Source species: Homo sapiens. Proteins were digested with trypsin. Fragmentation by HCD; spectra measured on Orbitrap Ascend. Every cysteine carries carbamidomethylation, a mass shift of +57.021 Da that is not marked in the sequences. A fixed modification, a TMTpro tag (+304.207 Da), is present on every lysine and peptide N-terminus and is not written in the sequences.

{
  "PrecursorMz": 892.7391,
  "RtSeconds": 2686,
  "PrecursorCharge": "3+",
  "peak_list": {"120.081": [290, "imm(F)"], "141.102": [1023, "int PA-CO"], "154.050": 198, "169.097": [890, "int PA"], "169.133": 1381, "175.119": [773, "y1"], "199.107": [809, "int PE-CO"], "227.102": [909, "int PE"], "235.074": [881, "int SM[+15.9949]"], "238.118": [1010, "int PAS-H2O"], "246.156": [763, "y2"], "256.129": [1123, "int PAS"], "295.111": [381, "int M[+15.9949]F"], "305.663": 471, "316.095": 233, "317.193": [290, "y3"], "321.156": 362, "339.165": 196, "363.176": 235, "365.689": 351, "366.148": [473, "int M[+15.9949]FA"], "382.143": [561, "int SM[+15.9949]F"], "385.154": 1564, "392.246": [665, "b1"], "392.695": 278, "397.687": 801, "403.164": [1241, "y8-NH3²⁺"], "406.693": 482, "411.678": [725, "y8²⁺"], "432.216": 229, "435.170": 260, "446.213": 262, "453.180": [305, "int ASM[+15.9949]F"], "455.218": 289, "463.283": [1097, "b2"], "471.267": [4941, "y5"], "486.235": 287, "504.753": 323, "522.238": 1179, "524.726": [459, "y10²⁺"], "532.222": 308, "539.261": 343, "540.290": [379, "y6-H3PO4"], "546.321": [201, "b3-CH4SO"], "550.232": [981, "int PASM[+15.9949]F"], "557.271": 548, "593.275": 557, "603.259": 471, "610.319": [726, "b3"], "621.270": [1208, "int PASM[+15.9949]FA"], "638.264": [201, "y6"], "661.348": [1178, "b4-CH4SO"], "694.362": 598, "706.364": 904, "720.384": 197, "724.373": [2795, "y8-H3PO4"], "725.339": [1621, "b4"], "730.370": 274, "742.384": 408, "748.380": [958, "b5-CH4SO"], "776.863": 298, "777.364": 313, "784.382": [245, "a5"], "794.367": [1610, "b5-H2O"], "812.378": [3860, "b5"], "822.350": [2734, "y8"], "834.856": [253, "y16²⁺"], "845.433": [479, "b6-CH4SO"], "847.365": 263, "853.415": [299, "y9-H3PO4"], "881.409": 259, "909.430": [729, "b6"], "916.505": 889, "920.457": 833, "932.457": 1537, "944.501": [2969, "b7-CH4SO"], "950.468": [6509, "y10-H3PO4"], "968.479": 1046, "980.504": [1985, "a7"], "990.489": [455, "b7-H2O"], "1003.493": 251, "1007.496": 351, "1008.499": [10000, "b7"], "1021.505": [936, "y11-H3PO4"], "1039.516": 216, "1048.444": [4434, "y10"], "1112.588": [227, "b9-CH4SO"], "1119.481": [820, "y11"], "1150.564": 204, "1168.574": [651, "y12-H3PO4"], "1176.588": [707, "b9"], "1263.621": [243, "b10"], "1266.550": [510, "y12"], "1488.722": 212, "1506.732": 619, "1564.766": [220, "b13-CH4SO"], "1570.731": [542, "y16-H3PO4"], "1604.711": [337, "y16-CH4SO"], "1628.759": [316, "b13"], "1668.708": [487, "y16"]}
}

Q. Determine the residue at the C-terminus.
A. R, that is, arginine.

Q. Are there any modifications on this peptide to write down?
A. Yes, it carries oxidation on M3, oxidation on M11 and phosphorylation on S18.

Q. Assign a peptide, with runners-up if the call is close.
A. SAM[+15.9949]DSPVPASM[+15.9949]FAPEPSS[+79.9663]PGAAR, probability 99%

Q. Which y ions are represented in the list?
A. y1, y2, y3, y5, y6, y8, y10, y11, y12 and y16.

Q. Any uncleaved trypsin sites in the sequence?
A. The peptide contains none.

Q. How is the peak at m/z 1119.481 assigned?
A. Ion: y11. m/z: 1119.481. Corresponds to the last 11 residues (APEPSSPGAAR), charge 1+.